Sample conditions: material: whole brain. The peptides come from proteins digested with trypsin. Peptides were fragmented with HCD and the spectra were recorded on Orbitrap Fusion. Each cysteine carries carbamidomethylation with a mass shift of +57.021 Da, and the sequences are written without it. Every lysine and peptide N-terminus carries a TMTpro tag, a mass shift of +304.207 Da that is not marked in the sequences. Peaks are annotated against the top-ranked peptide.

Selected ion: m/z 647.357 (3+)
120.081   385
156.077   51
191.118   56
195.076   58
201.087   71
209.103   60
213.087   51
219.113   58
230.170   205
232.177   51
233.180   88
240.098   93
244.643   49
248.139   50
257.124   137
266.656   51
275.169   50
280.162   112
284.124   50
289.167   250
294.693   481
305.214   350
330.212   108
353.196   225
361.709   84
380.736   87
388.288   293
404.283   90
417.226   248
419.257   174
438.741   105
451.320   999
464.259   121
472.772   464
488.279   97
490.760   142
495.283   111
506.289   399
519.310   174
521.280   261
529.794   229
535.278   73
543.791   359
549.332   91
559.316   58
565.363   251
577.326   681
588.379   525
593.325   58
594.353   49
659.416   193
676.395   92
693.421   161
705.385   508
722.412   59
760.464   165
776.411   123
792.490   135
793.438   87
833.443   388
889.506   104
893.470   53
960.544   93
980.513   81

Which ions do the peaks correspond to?
451.32: y1, 577.33: b3, 588.38: y2, 705.39: b4, 294.69: y2++, 506.29: b2, 833.44: b5, 120.08: F immonium, 305.21: tag ion, 659.42: y3, 419.26: b1, 760.46: y4, 257.12: QQ internal, 330.21: y3++, 889.51: y5, 488.28: b2-H2O, 960.54: y6, 549.33: a3, 380.74: y4++, 980.51: b6, 201.09: AE internal, 209.10: AH internal, 559.32: b3-H2O, 219.11: FA internal, 191.12: FA-CO internal

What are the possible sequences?
NSAQQFAETAHK
Estimated probability: 99%

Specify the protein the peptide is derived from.
Syntaxin binding protein 6 (Stxbp6, A0A8I5ZLL4), residues 288 to 299.

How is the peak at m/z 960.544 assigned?
The peak at m/z 960.544 comes from y6, that is, the last 6 residues (AETAHK), charge 1+.

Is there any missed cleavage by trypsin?
None.